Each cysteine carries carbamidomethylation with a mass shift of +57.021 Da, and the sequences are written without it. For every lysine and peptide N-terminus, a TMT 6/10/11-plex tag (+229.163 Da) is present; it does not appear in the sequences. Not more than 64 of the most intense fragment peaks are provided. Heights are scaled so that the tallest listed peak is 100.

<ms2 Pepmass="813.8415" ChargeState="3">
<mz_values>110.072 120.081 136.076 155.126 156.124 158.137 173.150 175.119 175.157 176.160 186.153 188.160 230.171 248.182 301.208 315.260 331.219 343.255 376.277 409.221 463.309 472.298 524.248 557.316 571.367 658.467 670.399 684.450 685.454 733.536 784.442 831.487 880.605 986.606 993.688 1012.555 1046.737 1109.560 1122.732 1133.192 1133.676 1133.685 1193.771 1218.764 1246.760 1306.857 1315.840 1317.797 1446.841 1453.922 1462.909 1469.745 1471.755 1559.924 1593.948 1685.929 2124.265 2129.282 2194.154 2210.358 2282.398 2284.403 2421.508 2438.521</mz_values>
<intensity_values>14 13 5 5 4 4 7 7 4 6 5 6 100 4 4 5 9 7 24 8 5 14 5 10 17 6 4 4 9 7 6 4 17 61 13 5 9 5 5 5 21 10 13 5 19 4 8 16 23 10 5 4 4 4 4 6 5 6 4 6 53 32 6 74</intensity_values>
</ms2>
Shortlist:
#1 AKVNDFLAEIFKK, 99%
PTMs: only the fixed ones
Elemental formula: C104[13C]16H195N21[15N]4O27
Mass error: -1.9 ppm
From protein: Cytoskeleton-associated protein 5 (CKAP5, Q14008)
Location: 1827-1839
Precursor neutral mass: 2438.503 Da
Stretches of unproven order: V3-D5
Identified fragments:
- 230.171: whole tag
- 986.606: b5+
- 376.277: y1+
- 1446.841: b9+
- 1133.676: b6+
- 1246.760: b7+
- 880.605: y3+
- 1317.797: b8+
- 120.081: Imm-F
- 993.688: y4+
- 1193.771: y6+
- 1453.922: y8+
- 733.536: y2+
- 658.467: b2+
- 1218.764: a7+
- 1122.732: y5+
- 1306.857: y7+
- 301.208: b1+
- 1559.924: b10+

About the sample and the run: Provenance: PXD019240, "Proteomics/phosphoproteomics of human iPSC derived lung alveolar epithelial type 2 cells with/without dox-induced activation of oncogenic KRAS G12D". The sample was obtained from Homo sapiens. Recorded for this sample: strain: iPSC line with NKX2-1 GFP and SFTPC tdTomato reporters; material: iPSC-derived alveolar epithelial type 2 cells; genotype: doxycycline-inducible KRAS G12D in AAVS1; extract: whole proteome; tmt mix: doxycycline vs vehicle. Digested with trypsin. The measurements were made on Q Exactive HF-X. Peaks come from MaxQuant's processed lists, in which most multiply charged fragments are given as 1+.